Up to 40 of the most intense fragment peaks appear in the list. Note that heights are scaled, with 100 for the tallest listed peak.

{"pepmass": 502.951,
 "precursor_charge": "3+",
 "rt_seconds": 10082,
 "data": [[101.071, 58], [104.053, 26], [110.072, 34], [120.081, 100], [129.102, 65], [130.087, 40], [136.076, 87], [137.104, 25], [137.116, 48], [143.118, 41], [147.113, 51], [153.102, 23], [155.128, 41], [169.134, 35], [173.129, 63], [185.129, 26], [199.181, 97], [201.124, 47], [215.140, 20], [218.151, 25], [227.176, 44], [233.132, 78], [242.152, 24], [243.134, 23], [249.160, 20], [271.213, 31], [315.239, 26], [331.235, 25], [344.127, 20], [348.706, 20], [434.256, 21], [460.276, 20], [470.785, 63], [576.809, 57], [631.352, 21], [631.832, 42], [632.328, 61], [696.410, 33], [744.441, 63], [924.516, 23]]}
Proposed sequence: ILQPMDIHVELAK (near certain, 99%)
PTMs: none; Elemental formula: C68H115N17O19S; Explained intensity: 47%; Bonds covered: 8 of 12; Taxon: Homo sapiens; Neutral mass: 1505.831 Da; Residues whose order the peaks leave open: P4-M5, D6-I7, H8-V9
Peak annotations: a2 at 199.18, y1-H2O at 129.10, y11-NH3^2 at 632.33, Q immonium at 101.07, y10^2 at 576.81, y1 at 147.11, y2-NH3 at 201.12, b2 at 227.18, y11-H2O^2 at 631.83, y1-NH3 at 130.09, H immonium at 110.07, y6 at 696.41, M immonium at 104.05, y2 at 218.15, y3 at 331.24, y8 at 924.52, y6^2 at 348.71, y4 at 460.28, int PMD at 344.13

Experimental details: This sample is of Homo sapiens origin. Sample details: material: formalin-fixed paraffin-embedded tumor tissue; clinical group: diffuse large B-cell lymphoma; mixed: patient tumor and super-SILAC cell line standard; extract: tryptic peptides, strong anion exchange fractionation. Ion dissociation was performed by HCD.